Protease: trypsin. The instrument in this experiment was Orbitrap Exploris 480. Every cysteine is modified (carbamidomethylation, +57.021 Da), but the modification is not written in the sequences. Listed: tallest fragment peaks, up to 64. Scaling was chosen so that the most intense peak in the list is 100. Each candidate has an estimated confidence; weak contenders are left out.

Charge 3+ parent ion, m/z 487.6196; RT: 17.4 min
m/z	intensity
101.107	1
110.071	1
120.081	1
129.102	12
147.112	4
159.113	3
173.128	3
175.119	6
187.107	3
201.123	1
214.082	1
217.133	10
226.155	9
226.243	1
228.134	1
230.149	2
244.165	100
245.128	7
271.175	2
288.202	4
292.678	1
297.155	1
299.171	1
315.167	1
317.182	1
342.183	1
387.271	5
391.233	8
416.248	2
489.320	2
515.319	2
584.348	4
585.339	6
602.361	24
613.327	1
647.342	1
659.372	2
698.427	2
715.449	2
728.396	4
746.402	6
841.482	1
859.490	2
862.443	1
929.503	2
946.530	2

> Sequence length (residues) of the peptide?
Number of residues: 14.

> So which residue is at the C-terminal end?
R, arginine.

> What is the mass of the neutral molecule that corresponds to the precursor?
1459.837 Da, found by subtracting 1.00728 from the m/z and multiplying the difference by 3.

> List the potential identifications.
TKSVVSGSINTVLR - almost certain, 98%

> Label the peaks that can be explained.
101.107 [immonium K] | 175.119 [y1] | 230.149 [b2] | 271.175 [y2-NH3] | 288.202 [y2] | 292.678 [b6-H2O²⁺] | 297.155 [internal-SIN-H2O] | 299.171 [b3-H2O] | 315.167 [internal-SIN] | 317.182 [b3] | 387.271 [y3] | 416.248 [b4] | 515.319 [b5] | 585.339 [y5-NH3] | 659.372 [b7] | 698.427 [y6-NH3] | 715.449 [y6] | 728.396 [b8-H2O] | 746.402 [b8] | 841.482 [b9-H2O] | 859.490 [b9] | 929.503 [y9-NH3] | 946.530 [y9]

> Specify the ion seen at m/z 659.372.
Peak at m/z 659.372, assigned b7: the first 7 residues (TKSVVSG), charge 1+.